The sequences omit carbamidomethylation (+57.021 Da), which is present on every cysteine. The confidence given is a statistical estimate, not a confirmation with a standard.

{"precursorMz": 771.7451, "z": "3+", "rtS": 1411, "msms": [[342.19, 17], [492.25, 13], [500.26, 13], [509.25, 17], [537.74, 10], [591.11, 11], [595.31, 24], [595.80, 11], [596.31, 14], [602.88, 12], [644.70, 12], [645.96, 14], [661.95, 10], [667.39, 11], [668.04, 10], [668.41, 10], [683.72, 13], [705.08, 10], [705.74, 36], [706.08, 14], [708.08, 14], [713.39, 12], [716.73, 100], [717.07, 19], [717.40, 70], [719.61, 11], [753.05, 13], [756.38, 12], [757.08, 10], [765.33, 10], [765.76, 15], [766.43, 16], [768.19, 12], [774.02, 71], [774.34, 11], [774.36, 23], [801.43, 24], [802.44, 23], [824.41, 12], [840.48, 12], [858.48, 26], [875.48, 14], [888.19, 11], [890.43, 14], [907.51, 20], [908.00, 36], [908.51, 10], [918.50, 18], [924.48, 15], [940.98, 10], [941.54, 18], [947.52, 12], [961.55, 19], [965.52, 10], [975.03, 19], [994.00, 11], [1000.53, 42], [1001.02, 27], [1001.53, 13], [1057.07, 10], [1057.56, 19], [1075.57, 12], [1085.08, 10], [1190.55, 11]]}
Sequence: AELGEVIKGVKPAHCEKTTVF 0.90
PTMs: only the fixed ones
Error: -2.8 ppm
Matched intensity: 22%
Protein: Ketimine reductase mu-crystallin (CRYM, Q14894)
Taxon: Homo sapiens
Observed mass: 2312.213 Da
Peaks accounted for:
- 801.43: y14^2
- 908.00: y16^2
- 1000.53: y18^2
- 1057.07: y19^2
- 500.26: b5
- 840.48: b8
- 716.73: b20^3
- 595.31: y5 or y10^2

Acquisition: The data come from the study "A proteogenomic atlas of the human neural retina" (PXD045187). Species sampled: Homo sapiens. Sample conditions: material: neural retina; clinical group: healthy (no visual impairment). Cleaved with chymotrypsin. MS/MS acquired on timsTOF Pro 2. Fragment tolerance: 0.5 m/z.